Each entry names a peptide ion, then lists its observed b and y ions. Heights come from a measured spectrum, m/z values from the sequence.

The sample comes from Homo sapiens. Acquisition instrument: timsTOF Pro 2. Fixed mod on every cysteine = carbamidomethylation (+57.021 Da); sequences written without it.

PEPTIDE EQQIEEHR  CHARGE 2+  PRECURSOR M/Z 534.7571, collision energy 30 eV
    441.220 100 <y3>
    570.263 98 <y4>
    683.347 34 <y5>
    811.406 34 <y6>
    939.464 86 <y7>

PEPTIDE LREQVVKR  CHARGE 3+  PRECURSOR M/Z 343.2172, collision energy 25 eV
    270.192 11 <b2>
    303.214 39 <y2>
    399.235 11 <b3>
    402.282 47 <y3>
    501.351 48 <y4>
    527.294 100 <b4>
    626.362 11 <b5>
    629.409 15 <y5>
    758.452 28 <y6>

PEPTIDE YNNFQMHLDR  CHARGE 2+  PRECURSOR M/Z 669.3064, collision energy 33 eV
    278.114 41 <b2>
    290.146 30 <y2>
    392.156 41 <b3>
    403.230 100 <y3>
    539.225 26 <b4>
    540.289 81 <y4>
    671.329 89 <y5>
    799.388 80 <y6>
    935.383 17 <b7>
    946.456 86 <y7>
    1048.467 8 <b8>
    1060.499 78 <y8>
    1163.494 29 <b9>
    1174.542 20 <y9>